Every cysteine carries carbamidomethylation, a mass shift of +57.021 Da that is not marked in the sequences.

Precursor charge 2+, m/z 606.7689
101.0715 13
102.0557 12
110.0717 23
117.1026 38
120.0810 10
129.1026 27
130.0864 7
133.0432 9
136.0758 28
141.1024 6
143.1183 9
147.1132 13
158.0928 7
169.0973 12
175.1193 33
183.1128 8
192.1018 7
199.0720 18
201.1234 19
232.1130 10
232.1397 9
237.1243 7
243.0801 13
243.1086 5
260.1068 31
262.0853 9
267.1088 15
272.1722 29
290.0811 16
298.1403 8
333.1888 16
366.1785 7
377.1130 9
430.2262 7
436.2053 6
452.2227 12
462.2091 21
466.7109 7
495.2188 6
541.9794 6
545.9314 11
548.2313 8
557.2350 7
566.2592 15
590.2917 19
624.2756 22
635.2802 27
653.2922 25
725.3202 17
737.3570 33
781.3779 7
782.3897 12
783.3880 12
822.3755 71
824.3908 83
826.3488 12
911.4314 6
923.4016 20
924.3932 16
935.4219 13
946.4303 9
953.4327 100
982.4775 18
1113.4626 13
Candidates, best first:
#1 VCESFQETGR, 0.99
Calculated monoisotopic mass: 1211.5241 Da
Bonds covered: 8 of 9
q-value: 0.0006
From protein: Fatty acyl CoA synthetase, putative (Tb10.70.4200, Q38BS1)
Residues: 640-649
Order taken from the database: Q6-E7
Identified fragments: {"101.0715": "imm Q", "102.0557": "imm E", "120.0810": "imm F", "133.0432": "imm C(cam)", "158.0928": "y1-NH3", "175.1193": "y1", "232.1130": "a2", "232.1397": "y2", "260.1068": "b2", "333.1888": "y3", "377.1130": "int. CES", "548.2313": "y9-H2O++", "557.2350": "y9++", "590.2917": "y5", "737.3570": "y6", "824.3908": "y7", "935.4219": "y8-H2O", "953.4327": "y8", "1113.4626": "y9"}

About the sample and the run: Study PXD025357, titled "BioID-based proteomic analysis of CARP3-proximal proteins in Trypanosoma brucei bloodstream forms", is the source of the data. Sample species: Trypanosoma brucei. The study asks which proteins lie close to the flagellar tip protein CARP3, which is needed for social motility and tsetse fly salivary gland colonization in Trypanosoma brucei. Recorded for this sample: material: cells; time: bloodstream form. The peptides come from proteins digested with trypsin. Instrument for these spectra: Q Exactive. Where isotope peaks gave a fragment's charge, it was converted to its singly charged m/z.